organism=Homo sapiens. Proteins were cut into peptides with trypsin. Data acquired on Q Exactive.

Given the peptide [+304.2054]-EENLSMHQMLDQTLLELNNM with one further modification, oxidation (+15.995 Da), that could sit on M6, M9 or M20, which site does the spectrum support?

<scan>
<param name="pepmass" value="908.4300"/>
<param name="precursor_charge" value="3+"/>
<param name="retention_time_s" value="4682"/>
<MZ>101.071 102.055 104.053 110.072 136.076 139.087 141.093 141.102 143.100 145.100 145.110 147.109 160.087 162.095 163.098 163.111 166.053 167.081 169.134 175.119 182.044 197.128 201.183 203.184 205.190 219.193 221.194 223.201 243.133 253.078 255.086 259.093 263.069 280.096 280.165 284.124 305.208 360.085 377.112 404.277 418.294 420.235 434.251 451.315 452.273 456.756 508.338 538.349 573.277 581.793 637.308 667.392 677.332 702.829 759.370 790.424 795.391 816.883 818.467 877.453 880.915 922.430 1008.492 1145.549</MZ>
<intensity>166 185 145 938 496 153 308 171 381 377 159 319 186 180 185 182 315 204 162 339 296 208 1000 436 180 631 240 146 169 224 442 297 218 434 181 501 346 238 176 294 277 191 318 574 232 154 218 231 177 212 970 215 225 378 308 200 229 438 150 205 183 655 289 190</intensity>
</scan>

Looking at y2 at 280.096, b9(2+) at 702.829 and b11(2+) at 816.883, the match is with M20, not with M9. It is M20, and not M6, that fits y2 at 280.096, b8(2+) at 637.308 and b11(2+) at 816.883. Answer: M20 ([+304.2054]-EENLSMHQMLDQTLLELNNM[+15.9949]).

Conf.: very high, 99%
What each peak is: 166.053 y1 | 280.096 y2 | 434.251 b1 | 677.332 b3 | 790.424 b4 | 877.453 b5 | 1008.492 b6 | 1145.549 b7 | 573.277 b7(2+) | 637.308 b8(2+) | 702.829 b9(2+) | 759.370 b10(2+) | 816.883 b11(2+) | 880.915 b12(2+) | 263.069 y2-NH3 | 377.112 y3-NH3 | 922.430 b13-H2O(2+) | 101.071 imm. Q | 102.055 imm. E | 104.053 imm. M | 110.072 imm. H